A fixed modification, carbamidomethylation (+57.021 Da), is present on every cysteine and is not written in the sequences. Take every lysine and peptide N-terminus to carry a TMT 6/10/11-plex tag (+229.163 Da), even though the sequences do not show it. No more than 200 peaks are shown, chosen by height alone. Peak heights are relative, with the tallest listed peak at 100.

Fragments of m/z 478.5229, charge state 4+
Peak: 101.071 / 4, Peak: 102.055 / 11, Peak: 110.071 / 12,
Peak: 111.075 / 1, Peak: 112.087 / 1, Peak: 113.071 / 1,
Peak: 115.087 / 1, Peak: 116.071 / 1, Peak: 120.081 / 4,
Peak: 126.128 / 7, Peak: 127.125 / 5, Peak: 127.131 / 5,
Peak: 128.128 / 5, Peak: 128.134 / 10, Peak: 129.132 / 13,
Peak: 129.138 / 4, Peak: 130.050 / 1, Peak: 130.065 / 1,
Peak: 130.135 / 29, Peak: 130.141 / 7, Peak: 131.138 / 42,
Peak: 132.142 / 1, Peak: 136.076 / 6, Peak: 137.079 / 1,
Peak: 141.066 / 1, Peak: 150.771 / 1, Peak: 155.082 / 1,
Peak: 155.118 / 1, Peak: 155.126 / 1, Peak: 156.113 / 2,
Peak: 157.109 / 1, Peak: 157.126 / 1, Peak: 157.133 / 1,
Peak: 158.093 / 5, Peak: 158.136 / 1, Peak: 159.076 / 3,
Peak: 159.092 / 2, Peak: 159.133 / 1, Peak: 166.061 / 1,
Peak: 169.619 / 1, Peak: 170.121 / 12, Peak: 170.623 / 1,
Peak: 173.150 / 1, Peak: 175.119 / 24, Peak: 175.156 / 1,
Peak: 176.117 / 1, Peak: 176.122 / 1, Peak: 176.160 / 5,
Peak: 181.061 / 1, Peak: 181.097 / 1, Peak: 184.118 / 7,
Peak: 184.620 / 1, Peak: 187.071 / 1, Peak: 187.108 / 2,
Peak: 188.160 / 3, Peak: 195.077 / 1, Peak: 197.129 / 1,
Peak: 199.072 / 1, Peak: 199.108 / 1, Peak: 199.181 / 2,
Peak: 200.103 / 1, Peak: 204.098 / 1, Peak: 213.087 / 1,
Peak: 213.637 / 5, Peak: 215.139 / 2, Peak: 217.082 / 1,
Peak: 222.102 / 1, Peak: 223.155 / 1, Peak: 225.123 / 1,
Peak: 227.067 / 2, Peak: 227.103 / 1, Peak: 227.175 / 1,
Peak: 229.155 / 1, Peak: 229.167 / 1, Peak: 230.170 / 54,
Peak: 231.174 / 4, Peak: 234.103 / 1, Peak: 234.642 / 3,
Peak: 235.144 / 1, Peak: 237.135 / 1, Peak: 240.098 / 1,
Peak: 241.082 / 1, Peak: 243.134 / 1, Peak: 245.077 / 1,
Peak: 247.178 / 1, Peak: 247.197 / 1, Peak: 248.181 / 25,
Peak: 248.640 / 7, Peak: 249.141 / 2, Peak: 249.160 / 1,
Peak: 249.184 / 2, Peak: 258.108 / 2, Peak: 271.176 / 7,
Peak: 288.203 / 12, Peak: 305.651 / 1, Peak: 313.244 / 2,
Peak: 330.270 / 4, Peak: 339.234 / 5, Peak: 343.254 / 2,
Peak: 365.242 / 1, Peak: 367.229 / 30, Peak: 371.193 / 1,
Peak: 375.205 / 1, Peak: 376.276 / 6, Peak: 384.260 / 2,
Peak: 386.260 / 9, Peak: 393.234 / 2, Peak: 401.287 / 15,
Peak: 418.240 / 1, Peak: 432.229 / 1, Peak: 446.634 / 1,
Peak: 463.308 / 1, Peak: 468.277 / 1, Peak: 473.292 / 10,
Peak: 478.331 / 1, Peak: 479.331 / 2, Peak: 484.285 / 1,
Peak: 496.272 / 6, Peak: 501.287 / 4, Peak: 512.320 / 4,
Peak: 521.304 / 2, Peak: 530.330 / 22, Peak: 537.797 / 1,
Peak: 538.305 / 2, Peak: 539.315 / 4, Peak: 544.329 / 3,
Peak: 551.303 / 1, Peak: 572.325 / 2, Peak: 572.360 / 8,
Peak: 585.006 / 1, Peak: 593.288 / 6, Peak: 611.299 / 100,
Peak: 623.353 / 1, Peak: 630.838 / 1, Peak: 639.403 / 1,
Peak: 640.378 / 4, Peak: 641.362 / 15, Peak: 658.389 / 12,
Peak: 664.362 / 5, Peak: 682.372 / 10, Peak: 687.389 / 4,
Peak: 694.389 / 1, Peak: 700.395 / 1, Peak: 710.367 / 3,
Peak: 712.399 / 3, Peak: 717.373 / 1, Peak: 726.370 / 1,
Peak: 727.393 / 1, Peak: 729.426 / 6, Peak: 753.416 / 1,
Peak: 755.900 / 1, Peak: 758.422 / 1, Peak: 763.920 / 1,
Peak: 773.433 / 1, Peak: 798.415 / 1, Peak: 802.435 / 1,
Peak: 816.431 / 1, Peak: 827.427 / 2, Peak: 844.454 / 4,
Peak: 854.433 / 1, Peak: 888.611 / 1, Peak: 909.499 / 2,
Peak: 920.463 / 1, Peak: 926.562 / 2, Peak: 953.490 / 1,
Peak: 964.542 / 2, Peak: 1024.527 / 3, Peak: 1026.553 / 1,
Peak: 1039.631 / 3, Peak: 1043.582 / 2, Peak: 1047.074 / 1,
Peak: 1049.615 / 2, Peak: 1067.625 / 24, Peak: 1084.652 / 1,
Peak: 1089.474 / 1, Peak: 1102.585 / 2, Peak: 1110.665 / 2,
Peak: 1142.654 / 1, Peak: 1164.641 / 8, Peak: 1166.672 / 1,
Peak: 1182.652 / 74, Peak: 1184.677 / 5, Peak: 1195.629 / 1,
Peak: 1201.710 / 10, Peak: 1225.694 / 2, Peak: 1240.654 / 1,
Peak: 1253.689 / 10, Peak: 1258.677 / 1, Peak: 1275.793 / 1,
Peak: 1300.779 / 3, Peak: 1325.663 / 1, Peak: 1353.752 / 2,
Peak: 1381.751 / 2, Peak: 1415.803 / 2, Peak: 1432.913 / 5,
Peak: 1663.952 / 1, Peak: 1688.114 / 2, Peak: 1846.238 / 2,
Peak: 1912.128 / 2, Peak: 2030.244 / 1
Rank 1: HEDVKDAQELLR (prob. 0.99)
Precursor error: -0.1 ppm; Share of listed intensity explained: 78%; Backbone bonds with an ion: 11 of 11; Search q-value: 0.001; Cleavage: one end was not made by the enzyme
Peak assignments: 611.299 (b3) | 1182.652 (b6) | 230.170 (whole tag) | 131.138 (tag reporter) | 367.229 (b1) | 130.135 (tag reporter) | 175.119 (y1) | 1067.625 (b5) | 530.330 (y4) | 641.362 (y5-NH3) | 401.287 (y3) | 129.132 (tag reporter) | 110.071 (imm. H) | 658.389 (y5) | 288.203 (y2) | 102.055 (imm. E) | 473.292 (int. KD) | 1253.689 (b7) | 1201.710 (y8) | 128.134 (tag reporter) | 682.372 (b8-H2O²⁺) | 1164.641 (b6-H2O) | 572.360 (int. DVK) | 126.128 (tag reporter) | 271.176 (y2-NH3) | 130.141 (tag reporter) | 248.640 (b2²⁺) | 184.118 (b1²⁺) | 496.272 (b2) | 593.288 (b3-H2O) | 729.426 (y6) | 1184.677 (y8-NH3) | 339.234 (a1) | 128.128 (tag reporter) | 127.125 (tag reporter) | 158.093 (y1-NH3) | 127.131 (tag reporter) | 129.138 (tag reporter) | 687.389 (int. DVKD) | 844.454 (y7) | 101.071 (imm. Q) | 231.174 (whole tag iso1) | 640.378 (y5-H2O) | 512.320 (y4-H2O) | 1300.779 (y9) | 710.367 (b4) | 1039.631 (a5) | 544.329 (int. KDA) | 712.399 (y6-NH3) | 159.076 (int. DA-CO) | 827.427 (y7-NH3) | 1415.803 (y10) | 1225.694 (a7) | 1049.615 (b5-H2O) | 227.067 (int. ED-H2O) | 215.139 (int. EL-CO) | 1381.751 (b8) | 258.108 (int. QE) | 384.260 (y3-NH3) | 199.181 (int. LL-CO) | 1353.752 (a8) | 249.141 (b2²⁺ iso1) | 227.175 (int. LL) | 112.087 (imm. R-NH3) | 187.071 (int. DA) | 243.134 (int. EL) | 245.077 (int. ED) | 371.193 (int. QEL) | 176.122 (y1 iso1) | 468.277 (a2) | 184.620 (b1²⁺ iso1) | 200.103 (int. AQ) | 111.075 (imm. H iso1) | 132.142 (tag reporter iso1) | 157.109 (y1-H2O) | 217.082 (int. ED-CO) | 225.123 (int. EL-H2O) | 755.900 (b9²⁺) | 763.920 (y11-H2O²⁺) | 240.098 (int. QE-H2O)

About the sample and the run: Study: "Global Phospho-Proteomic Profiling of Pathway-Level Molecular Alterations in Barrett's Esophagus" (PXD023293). Species of origin: Homo sapiens. Enzyme: trypsin. Instrument of acquisition: Q Exactive HF-X. Peaks come from MaxQuant's processed lists, in which most multiply charged fragments are given as 1+.